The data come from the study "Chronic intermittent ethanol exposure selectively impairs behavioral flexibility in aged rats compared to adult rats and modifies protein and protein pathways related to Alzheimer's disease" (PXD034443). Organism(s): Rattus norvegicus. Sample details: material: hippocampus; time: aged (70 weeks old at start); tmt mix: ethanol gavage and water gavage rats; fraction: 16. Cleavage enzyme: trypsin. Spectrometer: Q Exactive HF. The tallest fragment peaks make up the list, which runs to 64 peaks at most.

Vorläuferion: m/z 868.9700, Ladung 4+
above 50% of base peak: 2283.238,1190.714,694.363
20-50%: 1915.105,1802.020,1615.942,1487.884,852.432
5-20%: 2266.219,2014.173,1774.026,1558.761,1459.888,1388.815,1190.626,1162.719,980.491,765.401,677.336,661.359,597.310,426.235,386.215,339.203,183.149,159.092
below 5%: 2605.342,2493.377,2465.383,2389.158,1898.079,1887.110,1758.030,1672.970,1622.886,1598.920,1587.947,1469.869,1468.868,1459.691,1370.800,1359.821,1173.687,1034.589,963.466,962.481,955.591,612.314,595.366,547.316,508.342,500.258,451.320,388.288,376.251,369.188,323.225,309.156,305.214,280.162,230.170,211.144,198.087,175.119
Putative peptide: [TMTpro]-ANGNPK[TMTpro]PTVQWLVN[Ammonia-loss]GDPLQSAPPNPNR (confidence 70%)
Observed mass: 3471.851 Da
Interpreted peaks:
159.09  immonium W
175.12  y1
183.15  PL-CO internal
211.14  PL internal
305.21  intact tag
309.16  PPN internal
339.20  PLQ internal
369.19  y3-NH3
376.25  b1
386.22  y3
426.24  PTVQ internal
500.26  y4
547.32  b3
597.31  y5
612.31  PTVQW internal
661.36  b4
677.34  y6-NH3
694.36  y6
765.40  y7
852.43  y8
955.59  PK[TMTpro]PTVQ internal
962.48  y9-H2O
963.47  y9-NH3
980.49  y9
1162.72  a6
1173.69  b6-NH3
1190.63  y11
1190.71  b6
1370.80  b8-H2O
1388.82  b8
1459.69  y14
1459.89  a9
1469.87  b9-H2O
1487.88  b9
1558.76  y15
1587.95  a10
1598.92  b10-NH3
1615.94  b10
1774.03  a11
1802.02  b11
1887.11  a12
1898.08  b12-NH3
1915.11  b12
2014.17  b13
2266.22  b16-NH3
2283.24  b16
2465.38  a18
2493.38  b18